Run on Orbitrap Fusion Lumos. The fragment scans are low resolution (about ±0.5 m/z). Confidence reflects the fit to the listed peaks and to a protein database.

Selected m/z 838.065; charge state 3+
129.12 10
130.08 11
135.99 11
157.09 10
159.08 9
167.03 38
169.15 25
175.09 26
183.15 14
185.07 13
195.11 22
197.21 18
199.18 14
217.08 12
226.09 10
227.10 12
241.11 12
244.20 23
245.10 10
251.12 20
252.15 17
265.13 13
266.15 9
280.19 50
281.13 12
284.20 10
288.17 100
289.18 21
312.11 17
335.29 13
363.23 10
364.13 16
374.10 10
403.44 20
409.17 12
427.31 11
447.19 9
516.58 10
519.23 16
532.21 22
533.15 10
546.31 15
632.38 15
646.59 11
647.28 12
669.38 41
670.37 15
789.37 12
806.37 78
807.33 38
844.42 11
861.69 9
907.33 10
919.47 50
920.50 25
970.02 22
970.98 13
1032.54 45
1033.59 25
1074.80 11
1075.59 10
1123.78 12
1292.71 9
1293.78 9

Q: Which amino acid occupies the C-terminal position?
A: Arginine (R).

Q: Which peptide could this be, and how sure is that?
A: VPS(ph)PLTDEEGDFILIHHEDLR
ID confidence: very likely

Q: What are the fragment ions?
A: 175.09: y1 | 288.17: y2 | 532.21: y4 | 669.38: y5 | 335.29: y5++ | 806.37: y6 | 1032.54: y8 | 1292.71: y10 | 970.02: y16++ | 197.21: b2 | 364.13: b3 | 157.09: y1-H2O | 789.37: y6-NH3 | 363.23: b4-H3PO4 | 169.15: a2 | 546.31: a5 | 533.15: y4 13C | 670.37: y5 13C | 807.33: y6 13C | 1033.59: y8 13C | 1293.78: y10 13C

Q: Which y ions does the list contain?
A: y1, y2, y4, y5, y6, y8, y10 and y16.

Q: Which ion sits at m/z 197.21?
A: At m/z 197.21 the ion is b2, which denotes the first 2 residues (VP), charge 1+.

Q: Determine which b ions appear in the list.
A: b2 and b3.